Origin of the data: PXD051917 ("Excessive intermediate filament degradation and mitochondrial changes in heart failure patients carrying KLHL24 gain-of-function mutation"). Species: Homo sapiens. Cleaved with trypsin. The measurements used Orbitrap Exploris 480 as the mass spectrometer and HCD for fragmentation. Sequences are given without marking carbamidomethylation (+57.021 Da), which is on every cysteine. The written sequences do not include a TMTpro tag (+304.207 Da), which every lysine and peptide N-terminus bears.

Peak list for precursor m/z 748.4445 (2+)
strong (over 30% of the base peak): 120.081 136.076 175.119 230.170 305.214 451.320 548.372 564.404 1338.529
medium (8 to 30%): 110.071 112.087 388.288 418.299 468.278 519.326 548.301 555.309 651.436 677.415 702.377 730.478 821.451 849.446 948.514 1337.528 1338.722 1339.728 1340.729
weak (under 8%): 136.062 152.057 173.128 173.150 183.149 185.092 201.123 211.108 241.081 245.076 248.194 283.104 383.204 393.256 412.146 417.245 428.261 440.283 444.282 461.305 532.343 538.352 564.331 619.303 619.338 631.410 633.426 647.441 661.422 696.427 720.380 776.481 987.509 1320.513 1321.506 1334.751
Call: YSFFVPK
Confidence: 0.98
Modified residues: only the fixed ones
Molecular formula: C62[13C]14H112N10[15N]4O16
Backbone bonds with an ion: 6 of 6
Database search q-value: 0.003
Protein's organism: Homo sapiens
Order not fixed by the main ion series: none
Matched peaks:
120.081	immonium F
136.076	immonium Y
305.214	intact tag
440.283	a1
451.320	y1
468.278	b1
548.372	y2
555.309	b2
647.441	y3
702.377	b3
821.451	a4
849.446	b4
948.514	b5